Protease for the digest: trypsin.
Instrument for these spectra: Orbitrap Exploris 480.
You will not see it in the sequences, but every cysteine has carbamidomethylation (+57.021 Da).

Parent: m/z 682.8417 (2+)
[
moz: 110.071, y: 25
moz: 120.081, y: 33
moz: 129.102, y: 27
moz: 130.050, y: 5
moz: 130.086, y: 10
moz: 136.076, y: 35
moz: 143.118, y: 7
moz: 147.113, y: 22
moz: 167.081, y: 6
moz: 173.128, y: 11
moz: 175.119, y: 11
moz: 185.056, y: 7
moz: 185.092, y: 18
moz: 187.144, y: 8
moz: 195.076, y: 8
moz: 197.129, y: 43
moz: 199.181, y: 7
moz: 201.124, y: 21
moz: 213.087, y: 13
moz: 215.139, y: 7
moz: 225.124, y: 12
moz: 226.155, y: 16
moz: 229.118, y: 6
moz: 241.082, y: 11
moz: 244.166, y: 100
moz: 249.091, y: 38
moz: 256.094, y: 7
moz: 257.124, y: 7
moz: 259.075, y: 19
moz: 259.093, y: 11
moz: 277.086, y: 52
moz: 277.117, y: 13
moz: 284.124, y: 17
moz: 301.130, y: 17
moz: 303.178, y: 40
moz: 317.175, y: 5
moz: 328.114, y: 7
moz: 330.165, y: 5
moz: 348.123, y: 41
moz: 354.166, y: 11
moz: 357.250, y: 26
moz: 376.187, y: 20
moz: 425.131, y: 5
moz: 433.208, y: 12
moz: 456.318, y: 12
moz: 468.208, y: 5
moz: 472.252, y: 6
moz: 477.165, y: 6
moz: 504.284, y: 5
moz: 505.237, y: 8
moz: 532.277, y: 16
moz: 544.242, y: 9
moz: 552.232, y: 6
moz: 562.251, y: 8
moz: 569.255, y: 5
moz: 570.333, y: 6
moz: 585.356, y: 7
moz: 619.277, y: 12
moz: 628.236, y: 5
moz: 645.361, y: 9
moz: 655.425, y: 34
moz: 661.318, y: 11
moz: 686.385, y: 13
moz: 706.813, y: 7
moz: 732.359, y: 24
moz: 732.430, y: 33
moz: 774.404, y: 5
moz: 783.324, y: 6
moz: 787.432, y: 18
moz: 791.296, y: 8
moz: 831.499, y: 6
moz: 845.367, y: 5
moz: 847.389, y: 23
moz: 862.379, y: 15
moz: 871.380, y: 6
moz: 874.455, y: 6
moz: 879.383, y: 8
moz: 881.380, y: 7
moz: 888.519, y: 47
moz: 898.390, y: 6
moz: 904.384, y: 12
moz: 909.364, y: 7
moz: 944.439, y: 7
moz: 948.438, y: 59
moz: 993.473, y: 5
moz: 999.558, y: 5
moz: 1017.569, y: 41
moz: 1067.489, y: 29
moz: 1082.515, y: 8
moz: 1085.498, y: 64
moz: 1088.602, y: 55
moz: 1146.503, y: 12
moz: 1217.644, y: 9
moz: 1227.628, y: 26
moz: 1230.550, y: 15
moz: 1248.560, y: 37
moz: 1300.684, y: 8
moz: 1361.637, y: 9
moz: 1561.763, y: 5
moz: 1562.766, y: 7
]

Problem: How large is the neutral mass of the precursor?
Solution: Mass (neutral) 1363.669 Da, computed as (m/z − 1.00728) × 2.

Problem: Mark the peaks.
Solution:
147.113  y1 +K
244.166  y2 +P
357.250  y3 +L
456.318  y4 +V
585.356  y5 +E
732.430  y6 +F
831.499  y7 +V
888.519  y8 +G
1017.569  y9 +E
1088.602  y10 +A
1217.644  y11 +E
277.086  b2 +M(ox)E
348.123  b3 +A
477.165  b4 +E
909.364  b8
129.102  y1-H2O
130.086  y1-NH3
226.155  y2-H2O
999.558  y9-H2O
213.087  b2-CH4SO
259.075  b2-H2O
284.124  b3-CH4SO
569.255  b6-CH4SO
845.367  b8-CH4SO
944.439  b9-CH4SO
249.091  a2
376.187  internal VFE
433.208  internal EGVF
120.081  Imm-F

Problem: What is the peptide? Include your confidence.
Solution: M(ox)EAEGVFEVLPK
Estimated probability: 0.99

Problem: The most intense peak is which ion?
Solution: You are looking at y2 at m/z 244.166, which corresponds to the last 2 residues (PK), charge 1+.

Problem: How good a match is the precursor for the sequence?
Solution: theoretical_mz=682.8420; error=-0.4 ppm.

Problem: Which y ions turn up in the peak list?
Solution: y1, y2, y3, y4, y5, y6, y7, y8, y9, y10 and y11.

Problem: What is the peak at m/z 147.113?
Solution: That's y1 at m/z 147.113, in other words the last residue (K), charge 1+.